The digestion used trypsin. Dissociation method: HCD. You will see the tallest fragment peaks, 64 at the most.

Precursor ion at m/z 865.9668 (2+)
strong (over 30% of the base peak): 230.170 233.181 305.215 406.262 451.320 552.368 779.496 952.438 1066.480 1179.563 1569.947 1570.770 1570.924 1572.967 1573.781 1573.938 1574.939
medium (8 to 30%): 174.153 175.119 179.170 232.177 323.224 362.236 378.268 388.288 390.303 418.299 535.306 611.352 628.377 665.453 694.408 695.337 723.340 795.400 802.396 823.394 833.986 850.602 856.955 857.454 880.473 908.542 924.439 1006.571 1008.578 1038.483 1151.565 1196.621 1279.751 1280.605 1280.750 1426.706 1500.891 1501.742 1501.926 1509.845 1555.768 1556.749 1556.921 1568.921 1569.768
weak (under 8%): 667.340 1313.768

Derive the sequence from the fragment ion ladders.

Given a precursor m/z of 865.9668 and a charge of 2+, the neutral mass equals 1729.919 Da.

The y-ion series, read from the C-terminus, with a start of 19.018 (water plus a proton):
y1 451.320: +432.302 = K(+304.21)
y2 552.368: +101.048 = T
y3 665.453: +113.085 = L/I
y4 779.496: +114.043 = N
y5 908.542: +129.046 = E
y7 1196.621: +288.079 = possibly C(+57.02) + Q
The last y ion falls 534.31 short of MH+, which corresponds to possibly E + T, or M + V, after taking off the terminal +304.21

b series from the N-terminal end, starting value H+ (1.007):
b1 406.262: +405.255 = T with the terminal +304.21
b2 535.306: +129.044 = E
b3 695.337: +160.031 = C(+57.02)
b4 823.394: +128.057 = Q
b5 952.438: +129.044 = E
b6 1066.480: +114.042 = N
b7 1179.563: +113.083 = L/I
b8 1280.605: +101.042 = T
MH+ - H2O - last b ion: 432.31 = K(+304.21)

The matched peptide is (tmtpro)-TEC(cam)QENITK(tmtpro), calculated mass 1729.917 Da. The ladders do not distinguish L from I.

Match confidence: very high, 99%
Annotation: tag ion = 305.22 | a1 = 378.27 | b1 = 406.26 | y1 = 451.32 | b2 = 535.31 | y2 = 552.37 | y3 = 665.45 | a3 = 667.34 | b3 = 695.34 | y4 = 779.50 | a4 = 795.40 | b4 = 823.39 | p-H2O²⁺ = 856.96 | p-NH3²⁺ = 857.45 | y5 = 908.54 | a5 = 924.44 | b5 = 952.44 | a6 = 1038.48 | b6 = 1066.48 | a7 = 1151.57 | b7 = 1179.56 | y7 = 1196.62 | b8 = 1280.61